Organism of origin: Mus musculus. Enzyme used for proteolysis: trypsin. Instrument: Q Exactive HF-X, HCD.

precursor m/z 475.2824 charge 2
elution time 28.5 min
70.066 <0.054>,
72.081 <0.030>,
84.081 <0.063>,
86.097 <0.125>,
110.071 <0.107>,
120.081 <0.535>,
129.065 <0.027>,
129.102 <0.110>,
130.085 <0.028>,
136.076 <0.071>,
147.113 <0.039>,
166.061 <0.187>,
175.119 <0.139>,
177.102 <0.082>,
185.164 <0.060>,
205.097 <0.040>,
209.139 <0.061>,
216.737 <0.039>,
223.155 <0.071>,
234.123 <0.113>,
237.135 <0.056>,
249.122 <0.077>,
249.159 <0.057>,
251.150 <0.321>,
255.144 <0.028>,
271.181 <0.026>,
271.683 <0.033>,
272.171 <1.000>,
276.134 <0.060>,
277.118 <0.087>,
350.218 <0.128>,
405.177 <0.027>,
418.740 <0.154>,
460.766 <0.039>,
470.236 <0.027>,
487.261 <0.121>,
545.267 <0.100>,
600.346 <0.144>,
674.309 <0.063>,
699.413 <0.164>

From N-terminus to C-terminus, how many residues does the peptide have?
It contains 8 residues.

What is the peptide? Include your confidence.
1) IHVLPTNR: confident

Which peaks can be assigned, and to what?
175.119 y1, 487.261 y4, 600.346 y5, 699.413 y6, 418.740 y7++, 251.150 b2, 350.218 b3, 470.236 y4-NH3, 223.155 a2, 70.066 Imm-P, 72.081 Imm-V, 86.097 Imm-L/I, 110.071 Imm-H

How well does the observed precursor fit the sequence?
Since the calculated m/z is 475.2825, the error works out to -0.3 ppm.

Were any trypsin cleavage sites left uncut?
Count: 0.